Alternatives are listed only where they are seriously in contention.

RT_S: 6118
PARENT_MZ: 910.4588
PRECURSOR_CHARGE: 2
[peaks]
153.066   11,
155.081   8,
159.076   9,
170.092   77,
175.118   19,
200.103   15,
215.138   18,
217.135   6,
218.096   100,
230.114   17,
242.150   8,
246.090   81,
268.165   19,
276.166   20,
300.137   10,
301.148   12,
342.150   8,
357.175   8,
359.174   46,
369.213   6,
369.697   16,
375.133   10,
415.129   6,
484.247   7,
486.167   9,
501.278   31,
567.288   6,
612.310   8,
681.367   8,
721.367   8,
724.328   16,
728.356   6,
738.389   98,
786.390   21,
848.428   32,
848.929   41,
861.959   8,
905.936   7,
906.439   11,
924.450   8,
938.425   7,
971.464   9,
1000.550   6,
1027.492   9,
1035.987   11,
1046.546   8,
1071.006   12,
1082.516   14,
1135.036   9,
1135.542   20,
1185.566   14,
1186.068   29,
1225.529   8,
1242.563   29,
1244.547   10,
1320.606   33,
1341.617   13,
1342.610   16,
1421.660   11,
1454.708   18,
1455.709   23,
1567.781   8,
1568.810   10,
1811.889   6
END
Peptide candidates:
  ATIITPGLDVDGEFSER	fairly confident
Modified residues: none; Precursor mass error: +1.7 ppm; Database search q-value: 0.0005; Protein match: Arginine/lysine/ornithine decarboxylase (ldcC, Q1LJP9); Taxon: Cupriavidus metallidurans; Measured neutral mass: 1818.903 Da; Order taken from the database: A1-I4, P6-D9, V10-D11, G12-E16
Identified fragments:
b2-H2O	155.08
y1	175.12
b3-H2O	268.17
y6	724.33
y8	938.43
y12	1320.61
y13	1421.66

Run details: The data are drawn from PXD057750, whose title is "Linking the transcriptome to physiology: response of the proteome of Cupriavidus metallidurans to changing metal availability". The sample was prepared from Cupriavidus metallidurans CH34. The protease here was trypsin. Recorded with HCD fragmentation (instrument: Orbitrap Exploris 480).